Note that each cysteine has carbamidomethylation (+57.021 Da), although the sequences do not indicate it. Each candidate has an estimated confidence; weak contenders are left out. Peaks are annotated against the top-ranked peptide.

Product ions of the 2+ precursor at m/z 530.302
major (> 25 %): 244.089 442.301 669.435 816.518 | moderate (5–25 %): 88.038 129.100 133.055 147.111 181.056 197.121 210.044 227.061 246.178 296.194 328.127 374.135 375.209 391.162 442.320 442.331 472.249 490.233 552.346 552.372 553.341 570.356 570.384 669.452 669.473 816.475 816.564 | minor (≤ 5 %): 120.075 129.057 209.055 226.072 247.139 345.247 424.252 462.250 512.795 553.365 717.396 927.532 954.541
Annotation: y1 +K at 147.111; y2 +V at 246.178; y3 +V at 345.247; y4 +P at 442.301; y5 +Q at 570.356; y6 +V at 669.435; b2 +DQ at 244.089; b3 +F at 391.162; b4 +V at 490.233; y1-H2O at 129.100; y5-NH3 at 553.341; y8-NH3 at 927.532; b2-NH3 at 227.061; b3-NH3 at 374.135; a1 at 88.038; internal-PVV at 296.194; internal-VQPV at 424.252; internal-FVQP at 472.249
Best hit: DQFVQPVVK
How sure: almost certain, 99%
PTMs: none; Chemical formula: C49H78N12O14; Share of listed intensity explained: 44%; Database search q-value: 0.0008; Protein's organism: Escherichia coli

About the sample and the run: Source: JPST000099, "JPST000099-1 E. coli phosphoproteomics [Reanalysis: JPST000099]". Sample from Escherichia coli. Experimental condition: extract: phosphopeptide enrichment. Proteolysis: trypsin. MS used: TripleTOF 5600.